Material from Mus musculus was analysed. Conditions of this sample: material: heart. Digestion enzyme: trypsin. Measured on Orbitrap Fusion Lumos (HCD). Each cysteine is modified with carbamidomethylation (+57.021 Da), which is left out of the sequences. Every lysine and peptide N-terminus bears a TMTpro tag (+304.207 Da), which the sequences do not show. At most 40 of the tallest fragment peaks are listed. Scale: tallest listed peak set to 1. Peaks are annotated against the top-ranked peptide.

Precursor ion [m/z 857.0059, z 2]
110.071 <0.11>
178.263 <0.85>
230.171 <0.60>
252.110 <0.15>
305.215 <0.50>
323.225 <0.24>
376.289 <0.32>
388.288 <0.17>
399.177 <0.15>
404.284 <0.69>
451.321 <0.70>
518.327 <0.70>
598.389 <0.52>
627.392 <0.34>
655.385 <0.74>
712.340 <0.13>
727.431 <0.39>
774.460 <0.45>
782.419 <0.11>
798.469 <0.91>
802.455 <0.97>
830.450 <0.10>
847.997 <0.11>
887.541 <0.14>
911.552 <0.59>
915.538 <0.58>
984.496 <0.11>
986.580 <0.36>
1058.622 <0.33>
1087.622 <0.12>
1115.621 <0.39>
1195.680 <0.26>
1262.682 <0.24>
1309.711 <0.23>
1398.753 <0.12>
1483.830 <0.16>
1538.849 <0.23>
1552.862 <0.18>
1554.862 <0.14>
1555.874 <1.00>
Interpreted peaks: 802.455 b4, 798.469 y4, 655.385 b3, 518.327 b2, 451.321 y1, 404.284 b1, 911.552 y5, 915.538 b5, 598.389 y2, 305.215 cleaved tag, 774.460 a4, 1115.621 b7, 727.431 y3, 986.580 b6, 627.392 a3, 1058.622 y6, 376.289 a1, 1195.680 y7, 1262.682 b8, 252.110 int NH, 399.177 int NHF, 887.541 a5, 1087.622 a7, 847.997 p-18^2+, 110.071 immonium H
Peptide candidates:
#1 VNHFIAEFK (very high)
Modifications: only the fixed ones; Chemical formula: C69[13C]14H127N15[15N]4O19; Precursor mass error: +3.8 ppm; Intensity explained: 71%; Bonds covered: 8 of 8; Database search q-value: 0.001; Source protein: Heat shock cognate 71 kDa protein (Hspa8, P63017); Position in protein: 238-246; Observed mass: 1711.997 Da; Order not fixed by the main ion series: none